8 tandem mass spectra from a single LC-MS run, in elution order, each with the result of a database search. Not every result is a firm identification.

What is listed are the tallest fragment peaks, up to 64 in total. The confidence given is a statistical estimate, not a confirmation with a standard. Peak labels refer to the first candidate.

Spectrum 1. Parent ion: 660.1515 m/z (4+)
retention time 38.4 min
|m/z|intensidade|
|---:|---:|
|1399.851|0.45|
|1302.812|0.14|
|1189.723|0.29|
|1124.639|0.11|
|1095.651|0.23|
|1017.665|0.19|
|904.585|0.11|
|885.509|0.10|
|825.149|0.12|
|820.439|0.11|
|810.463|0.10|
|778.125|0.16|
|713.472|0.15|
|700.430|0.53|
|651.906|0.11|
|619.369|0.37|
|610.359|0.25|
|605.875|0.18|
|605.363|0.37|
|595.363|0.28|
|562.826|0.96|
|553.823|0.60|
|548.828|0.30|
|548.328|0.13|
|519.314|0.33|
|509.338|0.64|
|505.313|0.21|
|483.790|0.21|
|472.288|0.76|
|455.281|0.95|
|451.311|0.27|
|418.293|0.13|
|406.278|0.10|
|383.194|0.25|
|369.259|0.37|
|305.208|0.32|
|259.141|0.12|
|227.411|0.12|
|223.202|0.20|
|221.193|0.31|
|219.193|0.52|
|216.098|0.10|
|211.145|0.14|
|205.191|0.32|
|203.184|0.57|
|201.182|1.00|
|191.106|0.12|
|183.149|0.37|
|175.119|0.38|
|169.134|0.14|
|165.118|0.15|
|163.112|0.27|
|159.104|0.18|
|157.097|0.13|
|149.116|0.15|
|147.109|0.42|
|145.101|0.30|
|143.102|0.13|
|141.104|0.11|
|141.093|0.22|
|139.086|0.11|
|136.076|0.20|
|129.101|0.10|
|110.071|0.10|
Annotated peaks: 175.12 [y1 +R], 472.29 [y4 +PVT], 904.59 [y5 +K[+304.2054]], 1017.67 [y6 +L], 509.34 [y6++], 1189.72 [y8 +GD], 595.36 [y8++], 1302.81 [y9 +I], 651.91 [y9++], 1399.85 [y10 +P], 700.43 [y10++], 369.26 [b1++ +[+304.2054]-K[+304.2054]], 455.28 [b3++ +GD], 483.79 [b4++ +G], 519.31 [b5++ +A], 1124.64 [b6 +S], 562.83 [b6++], 619.37 [b7++ +L], 810.46 [b11++], 259.14 [y2-NH3], 553.82 [b6-H2O++], 610.36 [b7-H2O++], 183.15 [int LP-CO], 211.15 [int LP], 216.10 [int GAS], 383.19 [int PIGD]
Sequence: [+304.2054]-K[+304.2054]GDGASLPIGDLK[+304.2054]PVTR isolated at M+1 (99%)

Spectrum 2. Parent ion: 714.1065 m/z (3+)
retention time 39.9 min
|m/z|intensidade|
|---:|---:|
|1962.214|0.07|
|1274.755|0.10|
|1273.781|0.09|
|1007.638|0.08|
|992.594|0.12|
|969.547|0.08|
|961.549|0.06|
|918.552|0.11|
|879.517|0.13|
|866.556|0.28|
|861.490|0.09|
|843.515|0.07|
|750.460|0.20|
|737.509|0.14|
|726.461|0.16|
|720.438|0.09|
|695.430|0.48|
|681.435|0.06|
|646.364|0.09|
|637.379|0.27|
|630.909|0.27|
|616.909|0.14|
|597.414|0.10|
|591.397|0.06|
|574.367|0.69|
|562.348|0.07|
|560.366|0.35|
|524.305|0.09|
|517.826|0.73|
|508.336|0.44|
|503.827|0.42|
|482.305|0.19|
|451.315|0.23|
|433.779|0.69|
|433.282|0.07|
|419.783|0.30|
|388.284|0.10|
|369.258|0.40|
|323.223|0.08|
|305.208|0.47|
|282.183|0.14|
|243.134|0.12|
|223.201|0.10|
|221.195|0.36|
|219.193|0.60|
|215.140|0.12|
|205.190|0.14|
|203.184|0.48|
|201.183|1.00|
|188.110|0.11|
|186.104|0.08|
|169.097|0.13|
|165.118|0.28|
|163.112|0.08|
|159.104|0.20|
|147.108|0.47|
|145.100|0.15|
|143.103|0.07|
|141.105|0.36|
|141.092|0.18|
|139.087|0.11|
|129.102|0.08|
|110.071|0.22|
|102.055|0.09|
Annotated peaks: 451.32 [y1 +K[+304.2054]], 508.34 [y2 +G], 637.38 [y3 +E], 750.46 [y4 +L], 879.52 [y5 +E], 992.59 [y6 +L], 737.51 [b1 +[+304.2054]-K[+304.2054]], 369.26 [b1++], 866.56 [b2 +E], 433.78 [b2++], 482.31 [b3++ +P], 517.83 [b4++ +A], 574.37 [b5++ +L], 630.91 [b6++ +L], 695.43 [b7++ +E], 861.49 [y5-H2O], 282.18 [int PAL], 524.31 [int PALLE], 102.06 [immonium E]
Sequence: [+304.2054]-K[+304.2054]EPALLELEGK[+304.2054] isolated at M+1 (99%)
Taxon: Capra hircus

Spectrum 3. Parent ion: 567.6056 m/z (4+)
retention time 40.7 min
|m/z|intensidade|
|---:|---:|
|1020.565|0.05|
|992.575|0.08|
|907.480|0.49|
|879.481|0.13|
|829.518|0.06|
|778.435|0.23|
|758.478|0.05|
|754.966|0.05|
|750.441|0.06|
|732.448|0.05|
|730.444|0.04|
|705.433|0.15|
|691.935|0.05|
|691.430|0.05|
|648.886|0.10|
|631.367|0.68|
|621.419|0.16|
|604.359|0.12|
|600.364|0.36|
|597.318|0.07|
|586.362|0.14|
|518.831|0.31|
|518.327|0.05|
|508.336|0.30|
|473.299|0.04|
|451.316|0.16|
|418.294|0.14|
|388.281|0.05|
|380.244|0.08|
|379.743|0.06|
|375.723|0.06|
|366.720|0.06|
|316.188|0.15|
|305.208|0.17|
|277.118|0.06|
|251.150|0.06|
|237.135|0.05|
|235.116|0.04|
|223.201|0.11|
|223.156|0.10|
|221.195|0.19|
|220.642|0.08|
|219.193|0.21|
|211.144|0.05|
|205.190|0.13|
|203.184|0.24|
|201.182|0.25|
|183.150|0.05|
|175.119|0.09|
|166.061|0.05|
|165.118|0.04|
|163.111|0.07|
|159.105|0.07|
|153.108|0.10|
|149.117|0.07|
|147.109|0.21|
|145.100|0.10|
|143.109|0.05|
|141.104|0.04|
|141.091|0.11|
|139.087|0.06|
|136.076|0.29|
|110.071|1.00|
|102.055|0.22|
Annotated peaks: 451.32 [y1 +K[+304.2054]], 508.34 [y2 +G], 621.42 [y3 +I], 758.48 [y4 +H], 379.74 [y4++], 418.29 [b1 +[+304.2054]-L], 604.36 [b3 +AD], 518.83 [b4++ +K[+304.2054]], 600.36 [b5++ +Y], 648.89 [b6++ +P], 705.43 [b7++ +I], 754.97 [b8++ +V], 110.07 [immonium H], 136.08 [immonium Y], 305.21 [whole tag], 380.24 [y4++ isotope]
Sequence: [+304.2054]-LADK[+304.2054]YPIVHIGK[+304.2054] isolated at M+1 (99%)

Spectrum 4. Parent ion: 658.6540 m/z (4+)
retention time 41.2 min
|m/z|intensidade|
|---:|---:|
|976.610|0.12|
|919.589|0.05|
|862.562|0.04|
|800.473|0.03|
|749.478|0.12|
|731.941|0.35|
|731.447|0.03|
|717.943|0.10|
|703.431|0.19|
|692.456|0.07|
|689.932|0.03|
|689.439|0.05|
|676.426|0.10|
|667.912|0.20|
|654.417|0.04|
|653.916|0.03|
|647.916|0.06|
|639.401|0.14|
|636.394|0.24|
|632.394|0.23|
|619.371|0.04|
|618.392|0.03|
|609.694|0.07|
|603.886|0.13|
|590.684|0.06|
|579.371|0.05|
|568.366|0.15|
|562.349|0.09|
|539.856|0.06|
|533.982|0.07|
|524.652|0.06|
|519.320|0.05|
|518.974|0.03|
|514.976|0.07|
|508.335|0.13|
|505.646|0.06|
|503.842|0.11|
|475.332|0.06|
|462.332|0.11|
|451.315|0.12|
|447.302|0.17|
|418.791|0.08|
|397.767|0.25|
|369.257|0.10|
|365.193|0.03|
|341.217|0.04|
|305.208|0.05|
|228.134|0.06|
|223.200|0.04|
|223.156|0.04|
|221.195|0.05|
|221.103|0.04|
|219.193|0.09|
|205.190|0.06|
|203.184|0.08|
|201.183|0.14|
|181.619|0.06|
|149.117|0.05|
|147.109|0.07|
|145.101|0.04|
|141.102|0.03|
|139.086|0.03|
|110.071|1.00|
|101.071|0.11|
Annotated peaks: 451.32 [y1 +K[+304.2054]], 579.37 [y2 +Q], 692.46 [y3 +L], 919.59 [y5 +NL], 369.26 [b1++ +[+304.2054]-K[+304.2054]], 418.79 [b2++ +V], 475.33 [b3++ +I], 568.37 [b4++ +E[+57.0215]], 632.39 [b5++ +Q], 667.91 [b6++ +A], 731.94 [b7++ +Q], 800.47 [b8++ +H], 533.98 [b8+++], 609.69 [b10+++ +IN], 562.35 [y2-NH3], 228.13 [int IN], 341.22 [int INL], 365.19 [int HIN], 101.07 [immonium Q], 110.07 [immonium H]
Sequence: [+304.2054]-K[+304.2054]VIE[+57.0215]QAQHINLLQK[+304.2054] (45%); [+304.2054]-K[+304.2054]VIEQAQH[+57.0215]INLLQK[+304.2054] (20%); something unlisted (35%)
The peaks do not settle the modification site.

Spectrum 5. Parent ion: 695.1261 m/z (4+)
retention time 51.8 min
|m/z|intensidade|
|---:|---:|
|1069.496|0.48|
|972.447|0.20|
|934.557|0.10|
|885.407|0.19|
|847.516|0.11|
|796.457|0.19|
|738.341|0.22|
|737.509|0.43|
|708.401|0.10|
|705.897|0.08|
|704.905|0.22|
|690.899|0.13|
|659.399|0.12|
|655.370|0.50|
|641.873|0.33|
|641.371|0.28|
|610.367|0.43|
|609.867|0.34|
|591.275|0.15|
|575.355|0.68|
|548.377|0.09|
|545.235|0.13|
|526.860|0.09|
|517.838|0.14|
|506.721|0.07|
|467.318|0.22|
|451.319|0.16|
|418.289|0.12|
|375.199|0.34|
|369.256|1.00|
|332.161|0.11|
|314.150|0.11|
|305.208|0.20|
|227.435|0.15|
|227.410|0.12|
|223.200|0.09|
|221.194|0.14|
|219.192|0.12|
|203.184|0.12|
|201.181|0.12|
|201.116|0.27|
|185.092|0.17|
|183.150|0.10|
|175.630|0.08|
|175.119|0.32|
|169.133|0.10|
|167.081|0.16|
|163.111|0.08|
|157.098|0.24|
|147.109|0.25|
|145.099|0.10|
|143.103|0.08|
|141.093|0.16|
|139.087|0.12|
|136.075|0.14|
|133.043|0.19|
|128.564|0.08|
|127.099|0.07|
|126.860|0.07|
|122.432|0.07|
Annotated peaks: 175.12 [y1 +R], 375.20 [y3 +AE], 591.28 [y5 +TD], 738.34 [y6 +F], 885.41 [y7 +F], 972.45 [y8 +S], 1069.50 [y9 +P], 737.51 [b1 +[+304.2054]-K[+304.2054]], 369.26 [b1++], 467.32 [b3++ +PV], 517.84 [b4++ +T], 575.36 [b5++ +D], 655.37 [b6++ +C[+57.0215]], 704.91 [b7++ +V], 796.46 [b9-NH3++], 157.10 [int PS-CO], 167.08 [int PS-H2O], 185.09 [int PS], 314.15 [int PSF-H2O], 332.16 [int PSF], 133.04 [immonium C(cam)]
Sequence: [+304.2054]-K[+304.2054]PVTDC[+57.0215]VISVPSFFTDAER isolated at M+1 (99%)

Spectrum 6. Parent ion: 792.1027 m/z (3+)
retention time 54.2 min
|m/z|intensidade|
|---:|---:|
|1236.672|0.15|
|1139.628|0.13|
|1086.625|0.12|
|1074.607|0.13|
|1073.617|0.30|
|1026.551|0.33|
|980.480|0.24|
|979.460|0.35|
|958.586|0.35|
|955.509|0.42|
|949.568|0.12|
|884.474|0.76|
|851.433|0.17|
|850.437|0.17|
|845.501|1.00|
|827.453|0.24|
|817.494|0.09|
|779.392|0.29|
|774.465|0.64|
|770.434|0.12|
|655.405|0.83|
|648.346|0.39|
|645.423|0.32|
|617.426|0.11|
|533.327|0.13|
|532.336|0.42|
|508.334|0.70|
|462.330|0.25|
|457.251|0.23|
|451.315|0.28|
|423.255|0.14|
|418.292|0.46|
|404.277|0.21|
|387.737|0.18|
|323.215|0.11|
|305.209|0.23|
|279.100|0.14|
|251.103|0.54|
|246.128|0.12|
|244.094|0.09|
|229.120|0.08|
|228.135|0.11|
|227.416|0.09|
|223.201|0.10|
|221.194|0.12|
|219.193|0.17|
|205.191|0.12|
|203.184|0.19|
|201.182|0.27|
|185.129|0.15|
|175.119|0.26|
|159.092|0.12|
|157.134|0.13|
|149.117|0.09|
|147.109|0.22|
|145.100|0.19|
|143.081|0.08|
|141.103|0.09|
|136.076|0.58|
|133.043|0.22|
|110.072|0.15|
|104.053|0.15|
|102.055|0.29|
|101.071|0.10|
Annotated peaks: -
Sequence: not identified

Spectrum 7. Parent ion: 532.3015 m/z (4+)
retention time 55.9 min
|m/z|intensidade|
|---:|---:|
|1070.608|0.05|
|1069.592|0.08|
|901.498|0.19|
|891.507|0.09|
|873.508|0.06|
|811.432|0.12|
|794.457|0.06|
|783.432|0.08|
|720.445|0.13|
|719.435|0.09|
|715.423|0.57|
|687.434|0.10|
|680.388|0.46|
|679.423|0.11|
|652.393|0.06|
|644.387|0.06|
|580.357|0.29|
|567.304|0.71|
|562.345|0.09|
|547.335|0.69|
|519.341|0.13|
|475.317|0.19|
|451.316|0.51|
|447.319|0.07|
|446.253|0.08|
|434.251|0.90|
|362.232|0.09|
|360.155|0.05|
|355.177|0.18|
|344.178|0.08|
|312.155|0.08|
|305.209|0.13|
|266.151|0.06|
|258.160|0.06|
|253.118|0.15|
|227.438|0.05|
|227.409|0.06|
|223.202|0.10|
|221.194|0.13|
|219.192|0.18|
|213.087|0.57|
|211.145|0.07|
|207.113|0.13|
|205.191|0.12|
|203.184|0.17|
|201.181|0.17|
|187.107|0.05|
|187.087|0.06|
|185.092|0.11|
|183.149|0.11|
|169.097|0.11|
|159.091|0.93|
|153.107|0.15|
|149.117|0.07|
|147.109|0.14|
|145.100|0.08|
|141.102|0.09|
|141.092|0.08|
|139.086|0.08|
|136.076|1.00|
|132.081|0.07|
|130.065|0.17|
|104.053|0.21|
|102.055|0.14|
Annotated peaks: 451.32 [y1 +K[+304.2054]], 580.36 [y2 +E], 679.42 [y3 +V], 794.46 [y4 +D], 891.51 [y5 +P], 446.25 [y5++], 434.25 [b1 +[+304.2054]-E], 547.34 [b2 +L], 644.39 [b3 +P], 715.42 [b4 +A], 901.50 [b5 +W], 562.35 [y2-H2O], 1069.59 [b7-H2O], 519.34 [a2], 873.51 [a5], 312.16 [int PDV], 360.16 [int FPD], 102.06 [immonium E], 159.09 [immonium W], 305.21 [whole tag]
Sequence: [+304.2054]-ELPAWVSFPDVEK[+304.2054] isolated at M+1 (99%)

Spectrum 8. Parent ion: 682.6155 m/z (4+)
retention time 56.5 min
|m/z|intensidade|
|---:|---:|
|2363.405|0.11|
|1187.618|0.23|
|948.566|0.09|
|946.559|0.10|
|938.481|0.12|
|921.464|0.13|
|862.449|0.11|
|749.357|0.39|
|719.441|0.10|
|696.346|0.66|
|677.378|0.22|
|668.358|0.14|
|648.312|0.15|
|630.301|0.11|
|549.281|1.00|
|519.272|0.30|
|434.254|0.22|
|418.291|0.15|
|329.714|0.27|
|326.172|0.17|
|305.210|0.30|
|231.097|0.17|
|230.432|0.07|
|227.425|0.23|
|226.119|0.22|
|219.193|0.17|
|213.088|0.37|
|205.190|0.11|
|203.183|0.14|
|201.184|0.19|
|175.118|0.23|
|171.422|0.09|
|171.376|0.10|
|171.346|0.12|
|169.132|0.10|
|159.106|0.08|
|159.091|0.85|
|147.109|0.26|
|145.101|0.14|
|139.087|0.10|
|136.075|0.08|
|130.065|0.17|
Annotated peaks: 175.12 [y1 +R], 519.27 [y4 +MVN], 648.31 [y5 +E], 749.36 [y6 +T], 862.45 [y7 +L], 1187.62 [y10 +PDL], 434.25 [b1 +[+304.2054]-E], 549.28 [b2 +D], 696.35 [b3 +F], 921.46 [b5 +PQ], 677.38 [b6++ +K[+304.2054]], 630.30 [y5-H2O], 668.36 [a3], 213.09 [int PD], 226.12 [int PQ], 231.10 [int TE], 326.17 [int PDL], 159.09 [immonium W], 305.21 [whole tag]
Sequence: [+304.2054]-EDFPQK[+304.2054]WPDLLTEMVNR isolated at M+1 (99%)
Taxon: Capra hircus

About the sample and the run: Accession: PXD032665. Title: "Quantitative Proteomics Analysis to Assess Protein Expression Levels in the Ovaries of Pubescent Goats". In terms of species, the sample is from Capra hircus. The sample: strain: Anhui white goat; material: ovary; itraq mix: prepubertal and pubertal ovaries. Digestion protease: trypsin. Acquisition was done on Q Exactive HF.